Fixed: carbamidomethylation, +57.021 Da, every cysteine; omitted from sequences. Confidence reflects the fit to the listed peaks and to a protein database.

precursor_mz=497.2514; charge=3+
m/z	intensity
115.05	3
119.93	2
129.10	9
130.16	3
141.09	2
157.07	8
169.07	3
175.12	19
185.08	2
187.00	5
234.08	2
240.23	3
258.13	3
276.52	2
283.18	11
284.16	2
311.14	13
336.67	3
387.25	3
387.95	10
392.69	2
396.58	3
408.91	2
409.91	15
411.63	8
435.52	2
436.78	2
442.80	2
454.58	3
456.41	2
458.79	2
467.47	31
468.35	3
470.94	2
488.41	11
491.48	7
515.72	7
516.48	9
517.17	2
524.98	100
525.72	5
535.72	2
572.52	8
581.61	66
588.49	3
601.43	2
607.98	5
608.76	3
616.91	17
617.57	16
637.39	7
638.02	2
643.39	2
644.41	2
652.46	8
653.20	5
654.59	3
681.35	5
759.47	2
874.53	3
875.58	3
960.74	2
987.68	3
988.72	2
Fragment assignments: 175.12 y1+ +R, 387.25 y3+ +PD, 409.91 y6++ +FKR, 467.47 y7++ +D, 524.98 y8++ +D, 581.61 y9++ +I, 387.95 y9+++, 616.91 y10++ +A, 411.63 y10+++, 652.46 y11++ +A, 187.00 b2+ +EG, 258.13 b3+ +A, 157.07 y1-H2O+, 169.07 b2-H2O+, 311.14 b4-H2O+
Best candidate: EGAAIDDFKRPDR [0.99]
Chemical formula: C63H100N20O22
Mass error: +0.2 ppm
Share of listed intensity explained: 62%
Cleavages seen: 8 of 12
Measured neutral mass: 1488.732 Da
Order taken from the database: E1-G2, F8-R10, P11-D12

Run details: Organism of origin: Methylorubrum extorquens PA1. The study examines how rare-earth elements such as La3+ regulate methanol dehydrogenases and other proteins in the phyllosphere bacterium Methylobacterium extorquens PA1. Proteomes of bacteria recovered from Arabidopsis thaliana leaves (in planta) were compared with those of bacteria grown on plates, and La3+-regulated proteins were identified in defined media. Conditions of this sample: strain: PA1; material: bacterial cells. Enzyme used for proteolysis: trypsin. Acquired on Orbitrap Fusion with HCD. MS2 resolution: low (0.5 m/z tolerance).